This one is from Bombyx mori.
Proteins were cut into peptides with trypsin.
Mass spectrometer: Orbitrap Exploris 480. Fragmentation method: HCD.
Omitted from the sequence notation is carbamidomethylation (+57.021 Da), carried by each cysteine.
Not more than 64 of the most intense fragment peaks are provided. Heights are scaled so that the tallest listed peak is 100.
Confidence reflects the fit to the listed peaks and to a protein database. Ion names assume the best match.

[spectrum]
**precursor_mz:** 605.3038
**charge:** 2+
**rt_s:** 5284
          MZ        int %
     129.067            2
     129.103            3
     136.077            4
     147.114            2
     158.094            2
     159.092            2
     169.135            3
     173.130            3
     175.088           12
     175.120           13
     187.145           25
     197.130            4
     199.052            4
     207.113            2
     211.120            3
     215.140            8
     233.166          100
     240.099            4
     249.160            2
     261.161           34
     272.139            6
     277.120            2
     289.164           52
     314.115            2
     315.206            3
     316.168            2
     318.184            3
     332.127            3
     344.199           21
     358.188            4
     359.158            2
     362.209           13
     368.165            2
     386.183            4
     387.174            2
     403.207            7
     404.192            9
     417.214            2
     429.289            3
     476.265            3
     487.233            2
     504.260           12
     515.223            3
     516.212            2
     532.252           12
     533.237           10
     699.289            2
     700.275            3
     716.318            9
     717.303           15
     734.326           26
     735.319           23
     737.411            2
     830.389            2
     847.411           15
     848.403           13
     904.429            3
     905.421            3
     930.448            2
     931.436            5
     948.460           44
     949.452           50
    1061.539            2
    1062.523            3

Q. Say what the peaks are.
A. 233.166 a2, 289.164 y2, 949.452 y7, 261.161 b2, 187.145 IT-CO internal, 735.319 y5, 344.199 b3-H2O, 717.303 y5-H2O, 848.403 y6, 175.120 y1, 362.209 b3, 533.237 y4, 404.192 y3, 215.140 IT internal, 272.139 y2-NH3, 931.436 y7-H2O, 386.183 y3-H2O, 197.130 IT-H2O internal, 332.127 W(ox)E internal, 515.223 y4-H2O, 1062.523 y8, 359.158 y5-H2O 2+, 158.094 y1-NH3, 314.115 W(ox)E-H2O internal, 316.168 LW(ox) internal, 830.389 y6-H2O, 516.212 y4-NH3, 368.165 y5 2+, 417.214 TLW(ox) internal, 159.092 immonium W

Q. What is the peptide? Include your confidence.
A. FITLW(ox)EDNR (highly likely, 90%)

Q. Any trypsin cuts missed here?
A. Missed sites: 0.

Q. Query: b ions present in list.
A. b2 and b3.